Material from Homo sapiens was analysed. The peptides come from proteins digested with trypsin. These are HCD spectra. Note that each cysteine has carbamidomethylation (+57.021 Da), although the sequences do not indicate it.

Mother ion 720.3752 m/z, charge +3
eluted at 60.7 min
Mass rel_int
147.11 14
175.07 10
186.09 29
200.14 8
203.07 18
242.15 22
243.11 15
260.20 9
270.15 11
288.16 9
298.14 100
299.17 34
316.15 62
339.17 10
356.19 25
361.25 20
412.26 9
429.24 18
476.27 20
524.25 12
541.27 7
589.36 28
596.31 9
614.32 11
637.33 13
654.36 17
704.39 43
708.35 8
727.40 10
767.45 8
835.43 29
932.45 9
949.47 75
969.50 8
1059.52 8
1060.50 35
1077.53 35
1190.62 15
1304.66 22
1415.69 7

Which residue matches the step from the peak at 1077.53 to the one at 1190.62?
Peak-to-peak difference 113.09; matches leucine or isoleucine (L/I), residue mass 113.08.

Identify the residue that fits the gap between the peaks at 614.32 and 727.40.
Gap: 113.08 | Match: leucine or isoleucine (L/I) | Residue mass: 113.08

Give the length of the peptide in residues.
19 residues.

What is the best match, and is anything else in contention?
1. DSILGQIQNLQNMDLDTIK (99%)

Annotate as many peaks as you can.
{"147.11": "y1", "175.07": "a2", "186.09": "GQ internal", "203.07": "b2", "242.15": "QI internal", "243.11": "QN internal", "260.20": "y2", "288.16": "a3", "298.14": "b3-H2O", "299.17": "LGQ internal", "316.15": "b3", "356.19": "IQN internal", "361.25": "y3", "412.26": "ILGQ internal", "429.24": "b4", "476.27": "y4", "589.36": "y5", "596.31": "b6-H2O", "614.32": "b6", "704.39": "y6", "708.35": "y12-NH3 2+", "727.40": "b7", "835.43": "y7", "932.45": "y8-NH3", "949.47": "y8", "969.50": "b9", "1059.52": "y9-H2O", "1060.50": "y9-NH3", "1077.53": "y9", "1190.62": "y10", "1304.66": "y11", "1415.69": "y12-NH3"}